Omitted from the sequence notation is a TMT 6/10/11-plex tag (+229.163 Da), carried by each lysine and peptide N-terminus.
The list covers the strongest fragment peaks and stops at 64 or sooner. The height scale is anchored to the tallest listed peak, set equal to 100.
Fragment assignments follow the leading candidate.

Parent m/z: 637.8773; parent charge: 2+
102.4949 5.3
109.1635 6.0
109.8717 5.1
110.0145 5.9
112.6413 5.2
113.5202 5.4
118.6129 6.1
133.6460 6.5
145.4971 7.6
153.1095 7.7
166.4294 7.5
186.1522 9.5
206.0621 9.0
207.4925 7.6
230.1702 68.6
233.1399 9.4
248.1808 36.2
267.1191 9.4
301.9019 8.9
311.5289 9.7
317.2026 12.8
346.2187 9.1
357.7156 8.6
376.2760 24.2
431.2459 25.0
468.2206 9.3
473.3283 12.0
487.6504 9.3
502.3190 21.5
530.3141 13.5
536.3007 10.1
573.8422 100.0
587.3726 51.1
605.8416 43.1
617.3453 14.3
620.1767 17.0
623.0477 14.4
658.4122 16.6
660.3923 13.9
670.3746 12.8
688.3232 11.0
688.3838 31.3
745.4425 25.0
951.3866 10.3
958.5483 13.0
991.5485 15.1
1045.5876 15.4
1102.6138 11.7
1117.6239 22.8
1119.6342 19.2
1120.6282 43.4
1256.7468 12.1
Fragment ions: 376.2760 (y1 +K), 587.3726 (y3 +PN), 658.4122 (y4 +A), 745.4425 (y5 +S), 958.5483 (y7 +NV), 317.2026 (b1 +S), 431.2459 (b2 +N), 530.3141 (b3 +V), 617.3453 (b4 +S), 688.3838 (b5 +A), 670.3746 (b5-H2O), 502.3190 (a3), 660.3923 (a5), 230.1702 (tag ion)
Possible identities:
1) SNVSAPNK: almost certain
Mods: only the fixed ones
Molecular formula: C49[13C]8H97N13[15N]2O17
Matched intensity: 38%
Backbone bonds with an ion: 6 of 7
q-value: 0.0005
Source protein: Inositol polyphosphate-5-phosphatase F (INPP5F, A0A8I3P4E4)
Taxon: Canis lupus
Stretches of unproven order: P6-N7

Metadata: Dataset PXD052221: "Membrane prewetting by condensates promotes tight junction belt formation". This one is from Canis lupus familiaris. Peptides were produced with trypsin as the protease. Instrument | Orbitrap Fusion Lumos.